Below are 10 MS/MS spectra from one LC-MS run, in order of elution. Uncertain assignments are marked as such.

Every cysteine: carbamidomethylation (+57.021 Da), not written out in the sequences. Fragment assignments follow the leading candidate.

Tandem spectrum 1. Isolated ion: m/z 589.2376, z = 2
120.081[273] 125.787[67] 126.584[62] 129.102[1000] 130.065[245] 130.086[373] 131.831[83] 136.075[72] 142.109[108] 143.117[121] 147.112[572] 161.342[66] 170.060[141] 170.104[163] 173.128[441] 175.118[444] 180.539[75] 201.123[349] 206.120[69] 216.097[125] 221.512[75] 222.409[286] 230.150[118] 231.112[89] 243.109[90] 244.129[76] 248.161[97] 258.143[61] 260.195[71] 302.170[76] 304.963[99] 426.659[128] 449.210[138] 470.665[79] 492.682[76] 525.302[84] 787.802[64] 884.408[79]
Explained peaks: no assignments
Peptide: no reliable match

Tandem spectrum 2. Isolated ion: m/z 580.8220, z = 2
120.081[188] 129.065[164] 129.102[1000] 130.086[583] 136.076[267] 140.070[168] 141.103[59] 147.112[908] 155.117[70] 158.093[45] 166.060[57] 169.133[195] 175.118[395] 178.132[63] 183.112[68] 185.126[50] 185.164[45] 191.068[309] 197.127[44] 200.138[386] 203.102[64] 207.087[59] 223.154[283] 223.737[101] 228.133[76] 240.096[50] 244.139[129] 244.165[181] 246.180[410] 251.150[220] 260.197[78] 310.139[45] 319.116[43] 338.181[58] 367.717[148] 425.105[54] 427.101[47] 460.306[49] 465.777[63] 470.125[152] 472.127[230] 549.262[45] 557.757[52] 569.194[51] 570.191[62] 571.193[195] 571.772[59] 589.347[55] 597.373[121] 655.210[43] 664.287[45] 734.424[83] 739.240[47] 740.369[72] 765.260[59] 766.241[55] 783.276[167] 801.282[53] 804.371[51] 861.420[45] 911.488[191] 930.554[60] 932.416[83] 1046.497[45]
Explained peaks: no assignments
Peptide: no peptide assigned

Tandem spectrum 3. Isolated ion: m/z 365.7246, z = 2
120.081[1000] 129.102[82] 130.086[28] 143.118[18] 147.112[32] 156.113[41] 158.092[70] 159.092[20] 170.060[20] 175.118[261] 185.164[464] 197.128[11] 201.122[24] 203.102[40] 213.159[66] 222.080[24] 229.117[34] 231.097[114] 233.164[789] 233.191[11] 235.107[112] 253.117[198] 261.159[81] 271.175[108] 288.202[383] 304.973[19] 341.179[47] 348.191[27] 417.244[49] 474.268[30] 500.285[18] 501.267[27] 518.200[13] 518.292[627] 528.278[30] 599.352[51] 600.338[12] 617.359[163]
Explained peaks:
m/z 129.102: y(1)-H2O
m/z 130.086: y(1)-NH3
m/z 147.112: y(1)
m/z 185.164: a(2)
m/z 213.159: b(2)
m/z 348.191: y(3)
m/z 500.285: y(5)-H2O
m/z 501.267: y(5)-NH3
m/z 518.292: y(5)
m/z 599.352: y(6)-H2O
m/z 600.338: y(6)-NH3
m/z 617.359: y(6)
Peptide: LVAVNSK
Chance of being right: 0.65

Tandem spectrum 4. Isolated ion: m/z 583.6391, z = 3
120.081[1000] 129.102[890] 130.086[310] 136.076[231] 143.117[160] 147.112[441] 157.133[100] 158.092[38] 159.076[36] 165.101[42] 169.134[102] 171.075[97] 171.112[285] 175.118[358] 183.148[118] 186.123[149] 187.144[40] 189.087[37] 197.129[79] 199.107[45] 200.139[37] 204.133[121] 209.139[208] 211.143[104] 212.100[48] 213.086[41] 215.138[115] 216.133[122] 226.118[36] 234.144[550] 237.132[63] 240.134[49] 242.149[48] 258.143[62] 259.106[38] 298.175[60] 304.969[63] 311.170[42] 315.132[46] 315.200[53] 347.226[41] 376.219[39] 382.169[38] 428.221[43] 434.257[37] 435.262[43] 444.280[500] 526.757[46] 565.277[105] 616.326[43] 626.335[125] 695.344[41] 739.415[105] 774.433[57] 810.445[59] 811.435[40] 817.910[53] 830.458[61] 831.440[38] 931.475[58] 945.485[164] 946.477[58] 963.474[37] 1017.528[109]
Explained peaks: no assignments
Peptide: no reliable match

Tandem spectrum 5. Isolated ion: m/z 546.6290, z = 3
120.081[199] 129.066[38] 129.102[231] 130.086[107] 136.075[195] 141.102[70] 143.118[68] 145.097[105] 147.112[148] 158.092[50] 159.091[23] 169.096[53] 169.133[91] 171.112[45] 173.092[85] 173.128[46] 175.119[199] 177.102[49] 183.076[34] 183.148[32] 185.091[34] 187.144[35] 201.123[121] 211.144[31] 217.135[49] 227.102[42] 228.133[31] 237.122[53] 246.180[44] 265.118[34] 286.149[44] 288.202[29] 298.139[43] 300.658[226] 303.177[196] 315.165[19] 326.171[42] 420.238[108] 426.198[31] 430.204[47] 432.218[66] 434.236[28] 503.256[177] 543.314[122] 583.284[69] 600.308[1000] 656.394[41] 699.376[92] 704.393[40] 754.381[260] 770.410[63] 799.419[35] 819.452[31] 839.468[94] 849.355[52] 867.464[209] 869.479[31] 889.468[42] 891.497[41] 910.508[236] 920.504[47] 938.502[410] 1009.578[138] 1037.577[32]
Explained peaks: no assignments
Peptide: no reliable match

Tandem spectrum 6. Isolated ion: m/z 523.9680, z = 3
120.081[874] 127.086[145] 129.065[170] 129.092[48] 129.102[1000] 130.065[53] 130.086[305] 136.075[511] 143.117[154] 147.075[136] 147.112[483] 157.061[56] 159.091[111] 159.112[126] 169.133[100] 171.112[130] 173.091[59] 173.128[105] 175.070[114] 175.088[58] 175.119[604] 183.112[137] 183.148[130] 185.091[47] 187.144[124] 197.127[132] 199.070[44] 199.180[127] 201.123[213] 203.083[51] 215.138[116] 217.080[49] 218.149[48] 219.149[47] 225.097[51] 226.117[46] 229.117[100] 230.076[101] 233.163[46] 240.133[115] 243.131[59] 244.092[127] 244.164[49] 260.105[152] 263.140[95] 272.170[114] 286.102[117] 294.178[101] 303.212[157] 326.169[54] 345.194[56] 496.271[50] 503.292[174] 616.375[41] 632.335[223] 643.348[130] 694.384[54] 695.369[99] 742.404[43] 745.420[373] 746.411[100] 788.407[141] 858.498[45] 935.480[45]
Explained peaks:
m/z 120.081: b(2)-H2O++
m/z 175.119: y(1)
m/z 240.133: b(2)-NH3
m/z 303.212: y(2)
m/z 503.292: y(4)
m/z 632.335: y(5)
m/z 694.384: b(6)-H2O
m/z 695.369: b(6)-NH3
m/z 745.420: y(6)
m/z 858.498: y(7)
Peptide: QKVENLLLEAEKR
Chance of being right: 0.95
Calculated mass: 1568.8886 Da
Intensity explained: 28%
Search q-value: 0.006
Organism: Mus musculus
Order taken from the database: Q1-L6, A10-E11

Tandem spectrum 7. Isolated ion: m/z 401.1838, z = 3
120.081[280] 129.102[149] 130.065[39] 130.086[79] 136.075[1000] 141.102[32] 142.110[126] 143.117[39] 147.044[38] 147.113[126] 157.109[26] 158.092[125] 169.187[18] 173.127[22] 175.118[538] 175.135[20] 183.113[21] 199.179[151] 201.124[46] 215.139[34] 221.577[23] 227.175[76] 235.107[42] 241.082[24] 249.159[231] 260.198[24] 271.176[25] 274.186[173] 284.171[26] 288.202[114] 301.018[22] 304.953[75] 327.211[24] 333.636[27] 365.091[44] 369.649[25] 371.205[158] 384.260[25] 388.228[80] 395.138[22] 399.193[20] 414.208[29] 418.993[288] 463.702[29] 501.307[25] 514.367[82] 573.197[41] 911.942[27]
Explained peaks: no assignments
Peptide: not identified

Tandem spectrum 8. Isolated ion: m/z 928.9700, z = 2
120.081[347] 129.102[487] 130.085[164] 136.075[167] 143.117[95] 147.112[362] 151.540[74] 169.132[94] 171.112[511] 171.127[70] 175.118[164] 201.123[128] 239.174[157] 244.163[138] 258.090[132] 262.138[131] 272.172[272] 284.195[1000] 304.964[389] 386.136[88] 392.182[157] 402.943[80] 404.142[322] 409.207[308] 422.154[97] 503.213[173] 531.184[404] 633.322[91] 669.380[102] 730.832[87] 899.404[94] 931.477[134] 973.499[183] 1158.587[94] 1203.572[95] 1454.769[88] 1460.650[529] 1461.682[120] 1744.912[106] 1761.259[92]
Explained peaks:
m/z 129.102: y(1)-H2O
m/z 130.085: y(1)-NH3
m/z 143.117: a(2)
m/z 147.112: y(1)
m/z 171.112: b(2)
m/z 284.195: b(3)
m/z 531.184: internal-PCSAD
m/z 633.322: y(6)
m/z 730.832: y(14)++
m/z 1203.572: y(12)
m/z 1460.650: y(14)
Peptide: GLLLPCSADPSLAQEASK
Chance of being right: 0.70

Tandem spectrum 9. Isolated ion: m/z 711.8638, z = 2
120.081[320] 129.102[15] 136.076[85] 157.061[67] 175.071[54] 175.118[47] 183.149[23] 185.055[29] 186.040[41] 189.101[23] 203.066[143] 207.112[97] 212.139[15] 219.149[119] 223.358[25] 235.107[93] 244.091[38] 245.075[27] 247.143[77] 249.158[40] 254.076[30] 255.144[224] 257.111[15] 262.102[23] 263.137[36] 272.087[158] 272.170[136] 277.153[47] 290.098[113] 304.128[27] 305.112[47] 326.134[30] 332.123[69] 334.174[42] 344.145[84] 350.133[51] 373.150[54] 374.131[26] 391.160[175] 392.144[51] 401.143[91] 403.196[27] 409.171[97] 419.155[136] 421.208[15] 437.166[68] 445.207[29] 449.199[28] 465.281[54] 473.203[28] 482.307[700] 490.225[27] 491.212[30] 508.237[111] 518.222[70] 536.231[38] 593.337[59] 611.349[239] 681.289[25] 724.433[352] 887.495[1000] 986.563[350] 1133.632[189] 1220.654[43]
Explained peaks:
m/z 120.081: F immonium
m/z 175.071: a(2)
m/z 175.118: y(1)
m/z 185.055: b(2)-H2O
m/z 203.066: b(2)
m/z 262.102: a(3)
m/z 272.087: b(3)-H2O
m/z 290.098: b(3)
m/z 409.171: a(4)
m/z 419.155: b(4)-H2O
m/z 437.166: b(4)
m/z 986.563: y(8)
m/z 1133.632: y(9)
m/z 1220.654: y(10)
Peptide: DSSFQSRQVGRR
Chance of being right: 0.35

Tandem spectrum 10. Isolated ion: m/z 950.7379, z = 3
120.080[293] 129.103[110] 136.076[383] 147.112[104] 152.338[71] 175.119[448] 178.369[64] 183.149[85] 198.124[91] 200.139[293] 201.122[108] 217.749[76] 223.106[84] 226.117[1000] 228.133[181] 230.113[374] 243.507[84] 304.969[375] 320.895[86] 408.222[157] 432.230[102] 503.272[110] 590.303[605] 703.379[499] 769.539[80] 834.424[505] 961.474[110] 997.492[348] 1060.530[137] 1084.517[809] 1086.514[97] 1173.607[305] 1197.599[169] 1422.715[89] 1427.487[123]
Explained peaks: no assignments
Peptide: no peptide assigned

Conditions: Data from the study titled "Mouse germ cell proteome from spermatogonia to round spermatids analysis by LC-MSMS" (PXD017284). The sample was sourced from Mus musculus. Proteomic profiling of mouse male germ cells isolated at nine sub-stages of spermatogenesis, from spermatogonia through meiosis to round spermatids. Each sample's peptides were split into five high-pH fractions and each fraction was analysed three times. Enzyme: trypsin. Instrument: Q Exactive HF, HCD.